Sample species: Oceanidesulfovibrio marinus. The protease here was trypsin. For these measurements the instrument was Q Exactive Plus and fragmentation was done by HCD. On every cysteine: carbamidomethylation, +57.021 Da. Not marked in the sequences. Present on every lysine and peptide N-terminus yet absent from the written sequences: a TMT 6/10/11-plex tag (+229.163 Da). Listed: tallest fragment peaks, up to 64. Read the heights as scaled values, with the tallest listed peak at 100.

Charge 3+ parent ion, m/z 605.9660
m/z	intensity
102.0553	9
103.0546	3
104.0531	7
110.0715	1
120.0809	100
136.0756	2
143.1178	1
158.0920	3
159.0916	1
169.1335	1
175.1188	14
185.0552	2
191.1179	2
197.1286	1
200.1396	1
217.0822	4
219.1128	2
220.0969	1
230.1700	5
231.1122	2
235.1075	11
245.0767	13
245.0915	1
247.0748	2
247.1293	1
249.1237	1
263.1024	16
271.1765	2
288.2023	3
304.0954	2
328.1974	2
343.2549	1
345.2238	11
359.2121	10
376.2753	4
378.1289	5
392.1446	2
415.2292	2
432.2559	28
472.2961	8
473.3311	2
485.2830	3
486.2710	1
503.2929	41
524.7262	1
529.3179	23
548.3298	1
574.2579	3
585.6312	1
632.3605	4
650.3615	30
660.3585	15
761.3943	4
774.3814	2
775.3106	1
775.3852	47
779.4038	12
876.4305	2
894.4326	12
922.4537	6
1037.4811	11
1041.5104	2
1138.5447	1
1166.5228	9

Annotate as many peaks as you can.
imm(E)	102.0553
imm(M)	104.0531
imm(F)	120.0809
y(1)-NH3	158.0920
y(1)	175.1188
int. FA-CO	191.1179
int. DE-CO	217.0822
int. FA	219.1128
cleaved tag	230.1700
int. DF-CO	235.1075
int. DE	245.0767
int. MD	247.0748
int. DF	263.1024
y(2)-NH3	271.1765
y(2)	288.2023
int. GMD	304.0954
y(3)-NH3	328.1974
y(3)	345.2238
b(1)	359.2121
int. DFD	378.1289
int. FDE	392.1446
y(4)-NH3	415.2292
y(4)	432.2559
b(2)	472.2961
y(5)-H2O	485.2830
y(5)-NH3	486.2710
y(5)	503.2929
b(3)	529.3179
a(4)	632.3605
y(6)	650.3615
b(4)	660.3585
y(7)-H2O	761.3943
b(5)	775.3852
y(7)	779.4038
y(8)	894.4326
b(6)	922.4537
b(7)	1037.4811
b(8)	1166.5228

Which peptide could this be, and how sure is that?
ELGMDFDEFASGLR
Chance of being right: 0.99
Competing matches: none close

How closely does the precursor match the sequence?
Since the calculated m/z is 605.9643, the error works out to +2.7 ppm.